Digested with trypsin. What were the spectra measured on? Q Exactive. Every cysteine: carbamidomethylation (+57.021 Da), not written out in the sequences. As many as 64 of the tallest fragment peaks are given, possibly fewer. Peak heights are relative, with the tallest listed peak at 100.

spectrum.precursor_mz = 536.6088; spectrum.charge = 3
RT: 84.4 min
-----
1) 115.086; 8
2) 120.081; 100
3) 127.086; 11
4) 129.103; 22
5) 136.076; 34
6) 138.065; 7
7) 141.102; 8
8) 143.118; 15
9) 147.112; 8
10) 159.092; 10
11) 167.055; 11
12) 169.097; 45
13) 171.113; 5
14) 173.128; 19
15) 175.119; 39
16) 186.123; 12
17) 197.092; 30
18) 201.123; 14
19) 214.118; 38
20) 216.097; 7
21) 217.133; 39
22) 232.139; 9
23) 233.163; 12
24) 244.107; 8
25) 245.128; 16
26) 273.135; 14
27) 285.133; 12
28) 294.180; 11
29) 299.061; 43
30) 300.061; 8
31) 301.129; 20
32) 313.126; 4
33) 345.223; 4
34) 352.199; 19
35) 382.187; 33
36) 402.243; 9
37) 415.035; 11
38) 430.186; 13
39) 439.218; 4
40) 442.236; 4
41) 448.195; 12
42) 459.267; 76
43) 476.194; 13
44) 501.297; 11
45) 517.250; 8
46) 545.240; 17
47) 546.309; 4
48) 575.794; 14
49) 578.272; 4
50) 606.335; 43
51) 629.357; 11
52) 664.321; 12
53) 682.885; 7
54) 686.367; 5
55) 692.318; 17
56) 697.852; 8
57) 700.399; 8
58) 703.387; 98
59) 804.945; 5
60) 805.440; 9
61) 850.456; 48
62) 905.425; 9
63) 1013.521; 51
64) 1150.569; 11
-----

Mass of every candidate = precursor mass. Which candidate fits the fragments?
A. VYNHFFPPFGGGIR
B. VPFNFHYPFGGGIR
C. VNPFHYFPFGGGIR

Pick C, VNPFHYFPFGGGIR.

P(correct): 99%
Matched peaks: 175.119 [y1], 345.223 [y3], 402.243 [y4], 459.267 [y5], 606.335 [y6], 703.387 [y7], 352.199 [y7^2], 850.456 [y8], 1013.521 [y9], 1150.569 [y10], 575.794 [y10^2], 697.852 [y12^2], 214.118 [b2], 905.425 [b7], 442.236 [y5-NH3], 686.367 [y7-NH3], 197.092 [b2-NH3], 578.272 [b5-NH3], 186.123 [a2], 143.118 [internal-GI-CO], 171.113 [internal-GI], 217.133 [internal-PF-CO], 245.128 [internal-PF], 273.135 [internal-HY-CO], 285.133 [internal-FH], 301.129 [internal-HY], 382.187 [internal-PFH], 448.195 [internal-FHY], 692.318 [internal-PFHYF], 120.081 [immonium F], 136.076 [immonium Y]